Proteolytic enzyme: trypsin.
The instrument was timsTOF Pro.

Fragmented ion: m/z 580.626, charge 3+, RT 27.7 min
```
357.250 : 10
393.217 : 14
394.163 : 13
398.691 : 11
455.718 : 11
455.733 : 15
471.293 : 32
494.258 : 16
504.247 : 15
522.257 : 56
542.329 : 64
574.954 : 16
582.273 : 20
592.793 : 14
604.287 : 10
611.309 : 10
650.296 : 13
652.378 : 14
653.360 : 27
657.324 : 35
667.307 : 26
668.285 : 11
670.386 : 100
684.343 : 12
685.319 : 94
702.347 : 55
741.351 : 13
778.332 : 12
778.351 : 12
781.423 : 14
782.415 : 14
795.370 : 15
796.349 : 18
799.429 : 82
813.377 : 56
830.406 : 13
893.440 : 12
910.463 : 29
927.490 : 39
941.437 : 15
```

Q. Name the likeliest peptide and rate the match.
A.
- KYTEYQQEQANLPK (0.99)

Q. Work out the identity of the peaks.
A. 357.250 -> y3, 471.293 -> y4, 542.329 -> y5, 670.386 -> y6, 799.429 -> y7, 927.490 -> y8, 393.217 -> b3, 522.257 -> b4, 685.319 -> b5, 813.377 -> b6, 941.437 -> b7, 653.360 -> y6-NH3, 781.423 -> y7-H2O, 910.463 -> y8-NH3, 455.733 -> y8-NH3++, 504.247 -> b4-H2O, 667.307 -> b5-H2O, 795.370 -> b6-H2O, 796.349 -> b6-NH3, 494.258 -> a4, 657.324 -> a5, 574.954 -> p-NH3+++, 394.163 -> internal YTE

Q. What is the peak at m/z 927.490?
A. m/z 927.490 is assigned as y8, that is, the last 8 residues (QEQANLPK), charge 1+.

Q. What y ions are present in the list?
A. y3, y4, y5, y6, y7 and y8.

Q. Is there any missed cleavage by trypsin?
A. 1 found, after K1.

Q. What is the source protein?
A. OmpH family outer membrane protein (FSA04_16420, A0A5C6K6X2), residues 65 to 78; it is shared, with other genes numbering 1.